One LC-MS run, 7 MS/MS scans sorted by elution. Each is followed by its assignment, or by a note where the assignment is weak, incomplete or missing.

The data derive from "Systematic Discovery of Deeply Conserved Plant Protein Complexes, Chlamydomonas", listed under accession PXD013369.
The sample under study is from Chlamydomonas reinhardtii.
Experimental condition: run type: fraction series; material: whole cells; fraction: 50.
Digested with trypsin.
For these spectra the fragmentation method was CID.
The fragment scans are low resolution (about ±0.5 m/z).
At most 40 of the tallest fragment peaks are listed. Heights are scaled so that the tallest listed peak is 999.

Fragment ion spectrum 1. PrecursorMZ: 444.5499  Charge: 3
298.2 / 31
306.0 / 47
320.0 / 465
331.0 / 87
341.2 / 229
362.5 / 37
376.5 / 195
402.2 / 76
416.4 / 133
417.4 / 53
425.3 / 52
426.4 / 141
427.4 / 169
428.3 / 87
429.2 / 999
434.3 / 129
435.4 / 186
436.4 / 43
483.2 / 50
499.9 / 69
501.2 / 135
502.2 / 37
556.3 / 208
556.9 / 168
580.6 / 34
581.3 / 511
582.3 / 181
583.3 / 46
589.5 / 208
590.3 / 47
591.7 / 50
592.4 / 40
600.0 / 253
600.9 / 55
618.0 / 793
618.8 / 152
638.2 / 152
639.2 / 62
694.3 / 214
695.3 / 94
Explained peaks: 320.0 -> b7++, 376.5 -> b8++, 416.4 -> y6++, 434.3 -> y3, 483.2 -> b6-H2O, 501.2 -> b6, 502.2 -> b6 13C, 581.3 -> y4, 582.3 -> y4 13C, 589.5 -> y10++, 618.0 -> y11++, 638.2 -> b7, 639.2 -> b7 13C, 694.3 -> y5, 695.3 -> y5 13C
Top candidate: PGGSAMHIFVC(+57.02)R
Conf.: 0.99
Modifications: carbamidomethylation on C11
Molecular formula: C57H90N18O15S2

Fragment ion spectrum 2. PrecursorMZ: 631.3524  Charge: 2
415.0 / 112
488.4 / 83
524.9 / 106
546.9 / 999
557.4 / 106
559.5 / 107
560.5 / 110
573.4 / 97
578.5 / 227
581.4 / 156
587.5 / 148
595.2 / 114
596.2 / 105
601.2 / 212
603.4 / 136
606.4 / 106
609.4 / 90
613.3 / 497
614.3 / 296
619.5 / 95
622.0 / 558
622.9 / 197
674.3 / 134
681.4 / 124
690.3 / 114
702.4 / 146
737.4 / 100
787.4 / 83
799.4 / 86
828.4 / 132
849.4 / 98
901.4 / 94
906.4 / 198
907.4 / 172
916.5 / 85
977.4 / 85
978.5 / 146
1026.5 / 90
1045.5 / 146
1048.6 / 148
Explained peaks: 524.9 -> y10++, 559.5 -> b6, 601.2 -> y5, 622.0 -> p-H2O++, 702.4 -> y6, 849.4 -> y7, 906.4 -> y8, 977.4 -> y9, 1048.6 -> y10
Top candidate: LVAAGFTPISER isolated at M+1
Conf.: 0.99
Modifications: none
Molecular formula: C57H93N15O17

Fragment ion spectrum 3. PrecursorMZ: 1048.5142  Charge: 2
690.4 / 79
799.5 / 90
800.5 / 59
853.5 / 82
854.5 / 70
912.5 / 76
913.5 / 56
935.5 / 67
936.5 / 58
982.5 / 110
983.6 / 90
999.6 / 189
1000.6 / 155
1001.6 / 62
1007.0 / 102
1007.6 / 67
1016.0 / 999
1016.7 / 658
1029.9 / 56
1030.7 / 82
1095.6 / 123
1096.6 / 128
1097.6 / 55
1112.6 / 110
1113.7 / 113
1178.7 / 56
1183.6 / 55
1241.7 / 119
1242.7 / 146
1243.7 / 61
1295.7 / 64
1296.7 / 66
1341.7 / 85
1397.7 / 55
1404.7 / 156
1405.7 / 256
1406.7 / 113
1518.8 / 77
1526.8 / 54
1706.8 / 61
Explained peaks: 690.4 -> b6, 799.5 -> y7, 800.5 -> y7 13C, 853.5 -> b7, 912.5 -> y8, 913.5 -> y8 13C, 982.5 -> b8, 999.6 -> y9, 1095.6 -> b9, 1112.6 -> y10, 1241.7 -> y11, 1295.7 -> b11, 1404.7 -> y12
Top candidate: KMESTLYELSLTEAM(+15.99)GFK isolated at M+2
Conf.: 0.90
Modifications: oxidation on M15
Molecular formula: C92H148N20O31S2

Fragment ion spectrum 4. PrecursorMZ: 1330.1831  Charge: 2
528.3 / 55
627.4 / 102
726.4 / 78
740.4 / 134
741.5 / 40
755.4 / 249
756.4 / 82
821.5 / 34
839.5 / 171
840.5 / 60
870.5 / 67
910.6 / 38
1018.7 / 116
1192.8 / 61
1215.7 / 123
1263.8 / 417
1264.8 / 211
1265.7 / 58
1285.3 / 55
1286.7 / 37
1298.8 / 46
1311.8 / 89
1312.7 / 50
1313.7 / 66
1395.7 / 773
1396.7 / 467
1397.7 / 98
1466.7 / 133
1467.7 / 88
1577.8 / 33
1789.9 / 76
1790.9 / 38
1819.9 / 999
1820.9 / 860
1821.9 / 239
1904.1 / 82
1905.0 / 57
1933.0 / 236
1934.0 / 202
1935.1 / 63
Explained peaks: 528.3 -> b5, 627.4 -> b6, 726.4 -> b7, 755.4 -> y9, 756.4 -> y9 13C, 821.5 -> b8-H2O, 839.5 -> b8, 840.5 -> b8 13C, 870.5 -> y10, 910.6 -> y19++, 1192.8 -> b11, 1263.8 -> b12, 1264.8 -> b12 13C, 1298.8 -> y14, 1395.7 -> y15, 1396.7 -> y15 13C, 1466.7 -> y16, 1467.7 -> y16 13C, 1577.8 -> y17-NH3, 1819.9 -> y19, 1820.9 -> y19 13C, 1904.1 -> b18, 1905.0 -> b18 13C, 1933.0 -> y20, 1934.0 -> y20 13C
Top candidate: VPSMLVVLPQQAPPSEDDPAGAGGGLR isolated at M+1
Conf.: 0.90
Modifications: none
Molecular formula: C115H188N32O38S

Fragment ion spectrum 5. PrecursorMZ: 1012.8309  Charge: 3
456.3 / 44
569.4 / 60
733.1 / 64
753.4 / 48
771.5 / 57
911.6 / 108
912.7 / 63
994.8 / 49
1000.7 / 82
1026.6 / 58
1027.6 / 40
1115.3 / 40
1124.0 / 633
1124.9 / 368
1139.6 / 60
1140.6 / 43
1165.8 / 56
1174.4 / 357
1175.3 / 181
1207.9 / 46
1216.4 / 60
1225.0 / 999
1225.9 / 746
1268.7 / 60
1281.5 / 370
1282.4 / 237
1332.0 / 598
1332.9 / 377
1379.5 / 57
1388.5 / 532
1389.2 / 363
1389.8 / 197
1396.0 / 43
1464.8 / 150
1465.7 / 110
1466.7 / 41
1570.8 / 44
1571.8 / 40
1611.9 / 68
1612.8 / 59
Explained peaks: 569.4 -> b5-H2O, 733.1 -> y14++, 771.5 -> b7-H2O, 911.6 -> y9, 912.7 -> y9 13C, 1026.6 -> y10, 1027.6 -> y10 13C, 1124.0 -> y21++, 1139.6 -> y11, 1140.6 -> y11 13C, 1174.4 -> y22++, 1225.0 -> y23++, 1268.7 -> y12, 1281.5 -> y24++, 1332.0 -> y25++, 1379.5 -> y26-H2O++, 1388.5 -> y26++, 1464.8 -> y14, 1465.7 -> y14 13C, 1570.8 -> b14, 1571.8 -> b14 13C, 1611.9 -> y15, 1612.8 -> y15 13C
Top candidate: MQLTITTPDGEHVFPVEIDGSTSFADVK isolated at M+2
Conf.: 0.90
Modifications: none
Molecular formula: C134H208N32O46S

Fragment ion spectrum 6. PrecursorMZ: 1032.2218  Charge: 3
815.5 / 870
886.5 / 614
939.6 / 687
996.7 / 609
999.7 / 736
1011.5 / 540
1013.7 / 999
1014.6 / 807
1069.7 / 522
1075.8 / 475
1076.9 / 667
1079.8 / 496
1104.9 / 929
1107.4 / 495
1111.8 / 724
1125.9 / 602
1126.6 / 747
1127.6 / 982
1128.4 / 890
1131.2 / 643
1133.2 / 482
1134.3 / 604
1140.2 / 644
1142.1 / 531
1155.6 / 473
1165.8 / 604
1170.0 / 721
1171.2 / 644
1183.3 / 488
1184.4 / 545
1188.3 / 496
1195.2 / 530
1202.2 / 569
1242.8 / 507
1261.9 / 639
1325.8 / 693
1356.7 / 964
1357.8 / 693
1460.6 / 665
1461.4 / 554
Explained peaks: 815.5 -> y7, 886.5 -> y8, 999.7 -> y9, 1011.5 -> b11, 1104.9 -> b23++, 1140.2 -> b24++, 1325.8 -> b27++, 1356.7 -> b14, 1357.8 -> b14 13C, 1460.6 -> b30++
Top candidate: VLAGGSAVQLDVM(+15.99)VPLVGTAAELANQEGLVR isolated at M+1
Conf.: 0.50
Next best: VLAGGSAVQ(+0.98)LDVM(+15.99)VPLVGTAAELANQEGLVR (confidence 0.10)
The extra dalton could be deamidation or an isotope peak.

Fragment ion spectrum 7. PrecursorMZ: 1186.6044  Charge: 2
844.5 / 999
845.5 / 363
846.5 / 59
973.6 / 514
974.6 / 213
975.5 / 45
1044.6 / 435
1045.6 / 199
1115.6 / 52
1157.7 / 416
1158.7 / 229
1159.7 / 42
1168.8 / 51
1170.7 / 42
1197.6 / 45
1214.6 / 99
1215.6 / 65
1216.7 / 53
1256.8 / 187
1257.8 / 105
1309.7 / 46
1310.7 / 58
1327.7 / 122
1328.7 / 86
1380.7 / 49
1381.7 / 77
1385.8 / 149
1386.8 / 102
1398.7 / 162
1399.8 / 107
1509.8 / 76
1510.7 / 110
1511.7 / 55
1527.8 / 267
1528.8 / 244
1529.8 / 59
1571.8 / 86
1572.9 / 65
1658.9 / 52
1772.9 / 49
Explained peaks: 844.5 -> y7, 845.5 -> y7 13C, 973.6 -> y8, 974.6 -> y8 13C, 1044.6 -> y9, 1045.6 -> y9 13C, 1115.6 -> b10, 1157.7 -> y10, 1158.7 -> y10 13C, 1197.6 -> b11-NH3, 1214.6 -> b11, 1215.6 -> b11 13C, 1256.8 -> y11, 1257.8 -> y11 13C, 1309.7 -> b12-H2O, 1310.7 -> b12-NH3, 1327.7 -> b12, 1328.7 -> b12 13C, 1380.7 -> b13-H2O, 1381.7 -> b13-NH3, 1385.8 -> y12, 1386.8 -> y12 13C, 1398.7 -> b13, 1399.8 -> b13 13C, 1509.8 -> b14-H2O, 1510.7 -> b14-NH3, 1511.7 -> b14-NH3 13C, 1527.8 -> b14, 1528.8 -> b14 13C, 1571.8 -> y13, 1572.9 -> y13 13C, 1658.9 -> y14, 1772.9 -> y15
Top candidate: LAADLDNSWEVLAEPIQTVMR isolated at M+1
Conf.: 0.90
Modifications: none
Molecular formula: C104H167N27O34S